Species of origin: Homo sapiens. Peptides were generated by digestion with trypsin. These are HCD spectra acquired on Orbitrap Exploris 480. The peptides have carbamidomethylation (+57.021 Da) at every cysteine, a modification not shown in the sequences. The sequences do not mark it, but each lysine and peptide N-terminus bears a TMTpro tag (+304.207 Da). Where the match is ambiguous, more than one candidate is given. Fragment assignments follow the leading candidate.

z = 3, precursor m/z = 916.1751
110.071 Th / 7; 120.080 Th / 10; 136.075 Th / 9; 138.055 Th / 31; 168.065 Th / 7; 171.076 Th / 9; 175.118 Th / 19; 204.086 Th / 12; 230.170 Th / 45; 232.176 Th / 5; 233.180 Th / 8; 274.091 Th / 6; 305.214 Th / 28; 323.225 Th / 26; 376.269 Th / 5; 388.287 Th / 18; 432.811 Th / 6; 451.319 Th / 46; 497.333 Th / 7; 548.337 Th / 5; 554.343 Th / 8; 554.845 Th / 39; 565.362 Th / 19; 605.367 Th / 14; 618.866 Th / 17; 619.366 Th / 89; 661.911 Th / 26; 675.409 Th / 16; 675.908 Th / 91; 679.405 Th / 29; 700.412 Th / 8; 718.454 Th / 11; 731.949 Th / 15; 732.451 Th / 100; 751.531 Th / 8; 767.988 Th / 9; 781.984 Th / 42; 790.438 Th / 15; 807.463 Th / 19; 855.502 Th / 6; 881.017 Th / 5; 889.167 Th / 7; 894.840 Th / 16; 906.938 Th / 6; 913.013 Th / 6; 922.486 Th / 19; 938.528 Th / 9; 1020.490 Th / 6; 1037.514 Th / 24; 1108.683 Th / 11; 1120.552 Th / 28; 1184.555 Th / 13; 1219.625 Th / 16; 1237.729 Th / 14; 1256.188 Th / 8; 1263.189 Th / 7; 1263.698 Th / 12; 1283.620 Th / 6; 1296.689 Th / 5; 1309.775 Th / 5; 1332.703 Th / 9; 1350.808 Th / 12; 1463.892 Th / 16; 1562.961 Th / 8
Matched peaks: 451.319 = y1+; 565.362 = y2+; 679.405 = y3+; 807.463 = y4+; 922.486 = y5+; 1037.514 = y6+; 1184.555 = y7+; 1283.620 = y8+; 497.333 = b3++; 1108.683 = b4+; 554.845 = b4++; 1237.729 = b5+; 619.366 = b5++; 1350.808 = b6+; 675.908 = b6++; 1463.892 = b7+; 732.451 = b7++; 1562.961 = b8+; 781.984 = b8++; 855.502 = b9++; 913.013 = b10++; 548.337 = y2-NH3+; 790.438 = y4-NH3+; 1020.490 = y6-NH3+; 1120.552 = y7-CH4SO+; 1219.625 = y8-CH4SO+; 1332.703 = y9-CH4SO+; 894.840 = parent-CH4SO+++; 305.214 = cleaved tag
ID: KLE(me)DEILVM(ox)DDQNNK
Assignment confidence: 75%
Neutral mass: 2745.503 Da